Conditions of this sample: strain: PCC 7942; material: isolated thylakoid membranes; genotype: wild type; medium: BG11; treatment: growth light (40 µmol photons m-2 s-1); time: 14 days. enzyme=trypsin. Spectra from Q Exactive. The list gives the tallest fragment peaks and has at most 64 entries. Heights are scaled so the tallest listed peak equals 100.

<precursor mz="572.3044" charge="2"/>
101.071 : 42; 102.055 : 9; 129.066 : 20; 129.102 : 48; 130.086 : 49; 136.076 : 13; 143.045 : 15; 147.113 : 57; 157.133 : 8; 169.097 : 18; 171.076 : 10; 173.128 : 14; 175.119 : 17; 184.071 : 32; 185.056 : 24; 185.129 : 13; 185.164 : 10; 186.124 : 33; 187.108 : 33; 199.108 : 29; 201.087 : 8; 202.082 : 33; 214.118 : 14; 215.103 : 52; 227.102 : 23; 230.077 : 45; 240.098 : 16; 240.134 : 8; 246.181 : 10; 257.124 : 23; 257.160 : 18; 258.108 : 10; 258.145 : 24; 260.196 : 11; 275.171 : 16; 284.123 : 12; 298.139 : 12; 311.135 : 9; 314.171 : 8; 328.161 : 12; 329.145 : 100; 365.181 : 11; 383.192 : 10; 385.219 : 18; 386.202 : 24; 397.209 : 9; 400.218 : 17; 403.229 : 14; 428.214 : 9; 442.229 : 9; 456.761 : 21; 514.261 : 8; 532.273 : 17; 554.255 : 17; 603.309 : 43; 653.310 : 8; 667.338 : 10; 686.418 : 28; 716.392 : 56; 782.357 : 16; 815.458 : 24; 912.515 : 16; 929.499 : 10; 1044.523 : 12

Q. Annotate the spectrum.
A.
| m/z | ion |
|---|---|
| 147.113 | y1 +K |
| 275.171 | y2 +Q |
| 403.229 | y3 +Q |
| 532.273 | y4 +E |
| 603.309 | y5 +A |
| 716.392 | y6 +L |
| 815.458 | y7 +V |
| 929.499 | y8 +N |
| 1044.523 | y9 +D |
| 215.103 | b2 +VD |
| 329.145 | b3 +N |
| 428.214 | b4 +V |
| 129.102 | y1-H2O |
| 130.086 | y1-NH3 |
| 257.160 | y2-H2O |
| 258.145 | y2-NH3 |
| 385.219 | y3-H2O |
| 386.202 | y3-NH3 |
| 514.261 | y4-H2O |
| 311.135 | b3-H2O |
| 187.108 | a2 |
| 400.218 | a4 |
| 157.133 | int(LA-CO) |
| 185.129 | int(LA) |
| 186.124 | int(NV-CO) |
| 201.087 | int(AE) |
| 202.082 | int(DN-CO) |
| 214.118 | int(NV) |
| 230.077 | int(DN) |
| 240.098 | int(EQ-H2O) |
| 257.124 | int(QQ) |
| 258.108 | int(EQ) |
| 314.171 | int(LAE) |
| 442.229 | int(DNVL) |
| 101.071 | immonium Q |
| 102.055 | immonium E |

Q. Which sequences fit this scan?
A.
1. VDNVLAEQQK - firm, 99%